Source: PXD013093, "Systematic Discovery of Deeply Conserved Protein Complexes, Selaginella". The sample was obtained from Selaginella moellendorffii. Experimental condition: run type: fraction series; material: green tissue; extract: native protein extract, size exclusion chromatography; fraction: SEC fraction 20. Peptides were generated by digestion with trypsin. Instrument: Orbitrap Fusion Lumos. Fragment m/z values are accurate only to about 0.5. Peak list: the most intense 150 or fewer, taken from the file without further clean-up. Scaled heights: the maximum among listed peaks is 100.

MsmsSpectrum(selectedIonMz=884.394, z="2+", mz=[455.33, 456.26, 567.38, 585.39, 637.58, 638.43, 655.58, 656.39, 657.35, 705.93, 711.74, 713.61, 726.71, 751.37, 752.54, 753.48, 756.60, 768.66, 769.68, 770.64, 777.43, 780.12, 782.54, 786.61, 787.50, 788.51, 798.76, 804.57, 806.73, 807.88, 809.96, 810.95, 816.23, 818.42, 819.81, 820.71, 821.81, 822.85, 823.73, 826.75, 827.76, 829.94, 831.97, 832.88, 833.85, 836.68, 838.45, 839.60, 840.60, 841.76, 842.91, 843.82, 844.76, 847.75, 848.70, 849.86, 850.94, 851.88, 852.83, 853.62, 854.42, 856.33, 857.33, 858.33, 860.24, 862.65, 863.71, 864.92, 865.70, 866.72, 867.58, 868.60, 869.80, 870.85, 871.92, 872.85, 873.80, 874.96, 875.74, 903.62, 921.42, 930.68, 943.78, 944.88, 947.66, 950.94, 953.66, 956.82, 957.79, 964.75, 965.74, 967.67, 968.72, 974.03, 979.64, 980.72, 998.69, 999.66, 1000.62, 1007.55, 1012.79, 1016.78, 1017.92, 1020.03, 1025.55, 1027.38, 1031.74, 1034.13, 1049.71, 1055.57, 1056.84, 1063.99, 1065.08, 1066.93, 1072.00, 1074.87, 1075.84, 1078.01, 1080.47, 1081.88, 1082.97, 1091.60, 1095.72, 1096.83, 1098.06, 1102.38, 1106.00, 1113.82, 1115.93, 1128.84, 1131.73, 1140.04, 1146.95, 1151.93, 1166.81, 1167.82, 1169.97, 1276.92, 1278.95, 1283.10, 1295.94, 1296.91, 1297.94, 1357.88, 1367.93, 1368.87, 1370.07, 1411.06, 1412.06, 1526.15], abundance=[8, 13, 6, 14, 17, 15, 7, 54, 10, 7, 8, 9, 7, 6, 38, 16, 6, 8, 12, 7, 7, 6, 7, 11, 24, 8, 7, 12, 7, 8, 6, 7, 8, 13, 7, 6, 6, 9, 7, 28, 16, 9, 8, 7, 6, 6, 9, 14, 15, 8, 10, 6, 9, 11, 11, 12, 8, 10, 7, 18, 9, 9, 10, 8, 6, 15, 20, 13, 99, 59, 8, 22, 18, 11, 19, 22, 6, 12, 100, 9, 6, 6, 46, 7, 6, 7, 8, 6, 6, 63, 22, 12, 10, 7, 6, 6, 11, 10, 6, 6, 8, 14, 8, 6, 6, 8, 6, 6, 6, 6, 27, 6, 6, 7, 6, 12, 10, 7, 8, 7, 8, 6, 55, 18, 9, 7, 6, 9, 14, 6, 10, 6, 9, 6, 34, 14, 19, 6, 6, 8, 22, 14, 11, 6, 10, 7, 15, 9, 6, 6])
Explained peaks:
637.58,y5
752.54,y6 +D
865.70,y7 +L
964.75,y8 +V
1095.72,y9 +M
1166.81,y10 +A
1295.94,y11 +E
804.57,b8
903.62,b9 +V
1016.78,b10 +L
1131.73,b11 +D
947.66,y8-17
455.33,b5-18
456.26,b5-17
585.39,b6-17
656.39,b7-17
787.50,b8-17
998.69,b10-18
875.74,precursor-18^2+
657.35,b7-17 13C
753.48,y6 13C
788.51,b8-17 13C
866.72,y7 13C
965.74,y8 13C
1017.92,b10 13C
1096.83,y9 13C
1167.82,y10 13C
1296.91,y11 13C
Sequences that fit: {"QGGDDEAMVLDEDFVK": 0.99}
Chemical formula: C74H114N18O30S; Monoisotopic mass: 1766.7669 Da; Intensity explained: 40%; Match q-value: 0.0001